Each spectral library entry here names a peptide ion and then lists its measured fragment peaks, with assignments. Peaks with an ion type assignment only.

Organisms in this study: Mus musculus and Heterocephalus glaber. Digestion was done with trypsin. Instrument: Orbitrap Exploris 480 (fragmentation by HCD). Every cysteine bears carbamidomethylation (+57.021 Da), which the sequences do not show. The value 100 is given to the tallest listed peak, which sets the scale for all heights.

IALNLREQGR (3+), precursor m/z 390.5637
112.087 1 imm. R-NH3
157.134 15 a2+
158.093 1 y1-NH3+
175.119 3 y1+
185.129 8 b2+
200.140 1 int(LN-CO)
228.135 2 int(LN)
232.140 1 y2+
299.173 2 int(ALN)
360.198 4 y3+
379.718 2 y6++
428.224 3 y7-NH3++
436.740 9 y7++
484.769 3 y8-NH3++
489.244 4 y4+
493.281 55 y8++
520.285 2 y9-NH3++
528.799 100 y9++
628.319 5 y5-NH3+
741.400 4 y6-NH3+
855.440 10 y7-NH3+
P(correct): 99%

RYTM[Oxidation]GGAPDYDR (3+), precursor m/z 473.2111
175.119 28 y1+
185.093 6 int(PD-CO)
213.087 10 int(PD)
273.121 4 y2-NH3+
275.626 18 b4-H2O++
284.632 28 b4++
313.143 27 b5++
320.172 8 b2+
333.149 55 y5++
341.654 5 b6++
403.208 10 b3-H2O+
421.220 16 b3+
436.183 4 y3-NH3+
453.210 52 y3+
568.237 66 y4+
618.300 21 b6-CH4SO+
648.264 6 y5-NH3+
654.305 7 a6+
665.290 100 y5+
682.298 50 b6+
689.336 12 b7-CH4SO+
725.343 28 a7+
736.330 7 y6+
753.335 20 b7+
P(correct): 99%